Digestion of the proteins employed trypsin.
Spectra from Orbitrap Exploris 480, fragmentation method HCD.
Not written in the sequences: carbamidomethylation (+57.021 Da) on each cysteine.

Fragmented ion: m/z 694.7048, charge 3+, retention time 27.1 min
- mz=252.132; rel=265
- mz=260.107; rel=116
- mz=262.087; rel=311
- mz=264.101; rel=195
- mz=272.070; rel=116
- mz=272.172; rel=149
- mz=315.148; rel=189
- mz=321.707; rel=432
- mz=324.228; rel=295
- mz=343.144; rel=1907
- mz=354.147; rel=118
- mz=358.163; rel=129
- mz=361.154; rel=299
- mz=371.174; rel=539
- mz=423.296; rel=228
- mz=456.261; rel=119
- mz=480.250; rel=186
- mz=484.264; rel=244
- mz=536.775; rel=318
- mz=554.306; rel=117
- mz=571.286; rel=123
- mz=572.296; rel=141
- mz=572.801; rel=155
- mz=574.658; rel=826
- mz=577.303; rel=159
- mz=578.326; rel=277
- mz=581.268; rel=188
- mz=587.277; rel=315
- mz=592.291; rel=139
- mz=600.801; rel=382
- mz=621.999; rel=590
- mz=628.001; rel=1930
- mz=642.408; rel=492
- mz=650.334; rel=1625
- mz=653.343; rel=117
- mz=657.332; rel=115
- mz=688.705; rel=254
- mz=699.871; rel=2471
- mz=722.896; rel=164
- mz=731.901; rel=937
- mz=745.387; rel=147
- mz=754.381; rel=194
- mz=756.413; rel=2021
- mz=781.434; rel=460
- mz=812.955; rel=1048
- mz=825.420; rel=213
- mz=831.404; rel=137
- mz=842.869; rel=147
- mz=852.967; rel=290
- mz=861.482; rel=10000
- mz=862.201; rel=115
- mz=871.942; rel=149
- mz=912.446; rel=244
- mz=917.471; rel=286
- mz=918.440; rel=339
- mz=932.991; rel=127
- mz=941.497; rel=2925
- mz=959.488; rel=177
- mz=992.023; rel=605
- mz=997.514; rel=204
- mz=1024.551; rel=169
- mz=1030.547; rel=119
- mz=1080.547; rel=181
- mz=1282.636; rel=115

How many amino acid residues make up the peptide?
A total of 18 residues.

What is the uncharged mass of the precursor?
In daltons, 2081.093, from (m/z − 1.00728) × 3.

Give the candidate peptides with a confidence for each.
VTCPLLVVQGEEDTRLPR [99%]

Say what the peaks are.
262.087 (internal TC), 272.172 (y2+), 321.707 (y5++), 324.228 (internal PLL), 343.144 (b3-H2O+), 361.154 (b3+), 371.174 (internal CPL), 423.296 (internal PLLV), 536.775 (y9++), 571.286 (b5+), 574.658 (y15+++), 592.291 (y10-NH3++), 600.801 (y10++), 628.001 (y16+++), 642.408 (y5+), 650.334 (y11++), 688.705 (parent-H2O+++), 699.871 (y12++), 756.413 (y13++), 812.955 (y14++), 852.967 (y15-NH3++), 861.482 (y15++), 932.991 (y16-NH3++), 941.497 (y16++), 992.023 (y17++), 997.514 (y8-H2O+), 1282.636 (y11-NH3+)